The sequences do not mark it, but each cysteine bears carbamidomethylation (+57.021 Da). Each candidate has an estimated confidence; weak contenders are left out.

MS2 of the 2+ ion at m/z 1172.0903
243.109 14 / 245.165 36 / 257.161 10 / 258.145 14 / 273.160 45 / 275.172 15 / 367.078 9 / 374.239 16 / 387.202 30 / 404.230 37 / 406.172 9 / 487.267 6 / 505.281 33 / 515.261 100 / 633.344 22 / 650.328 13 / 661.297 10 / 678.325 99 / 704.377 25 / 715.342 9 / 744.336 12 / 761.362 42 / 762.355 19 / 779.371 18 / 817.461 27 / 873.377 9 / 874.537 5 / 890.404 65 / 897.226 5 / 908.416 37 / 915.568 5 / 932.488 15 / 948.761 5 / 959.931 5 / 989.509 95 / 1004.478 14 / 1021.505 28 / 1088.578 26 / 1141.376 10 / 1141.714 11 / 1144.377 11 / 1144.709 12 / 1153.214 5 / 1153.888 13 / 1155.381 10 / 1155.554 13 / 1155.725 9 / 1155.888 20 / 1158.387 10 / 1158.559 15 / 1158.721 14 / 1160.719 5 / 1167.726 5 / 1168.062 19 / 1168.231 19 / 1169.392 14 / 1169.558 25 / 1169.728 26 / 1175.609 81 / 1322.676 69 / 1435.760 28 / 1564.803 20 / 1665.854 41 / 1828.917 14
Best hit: (+26)-VFNQYTELFSVGDLAQMVQK
Confidence: 0.85
Competing matches: anything else [0.15]
Modifications: an acetaldehyde adduct on the N-terminus
Explained intensity: 74%
Backbone bonds with an ion: 17 of 19
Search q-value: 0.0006
Source protein: Sulfolipid biosynthesis protein SqdB (sqdB, P73128)
Taxon: Synechocystis sp.
Neutral mass: 2342.166 Da
Annotation:
ion	m/z
internal NQ	243.109
a2	245.165
y2-H2O	257.161
y2-NH3	258.145
b2	273.160
y2	275.172
y3	374.239
b3	387.202
internal NQY	406.172
y4-H2O	487.267
y4	505.281
b4	515.261
y5	633.344
a5	650.328
b5-NH3	661.297
b5	678.325
y6	704.377
b6-H2O	761.362
b6	779.371
y7	817.461
b7-H2O	890.404
b7	908.416
y8	932.488
y9	989.509
b8-NH3	1004.478
b8	1021.505
y10	1088.578
y11	1175.609
y12	1322.676
y13	1435.760
y14	1564.803
y15	1665.854
y16	1828.917

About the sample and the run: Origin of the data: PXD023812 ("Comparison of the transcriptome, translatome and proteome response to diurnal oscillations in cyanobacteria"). Sample from Synechocystis sp. PCC 6803 substr. GT-I. Recorded for this sample: strain: PCC 6803 substrain GT-I; material: cells; medium: BG-11; setting: turbidostat photobioreactor, artificial day-night light regime, 7% CO2. Proteins were cut into peptides with trypsin. Instrument used: Q Exactive HF. Fragmentation used: HCD.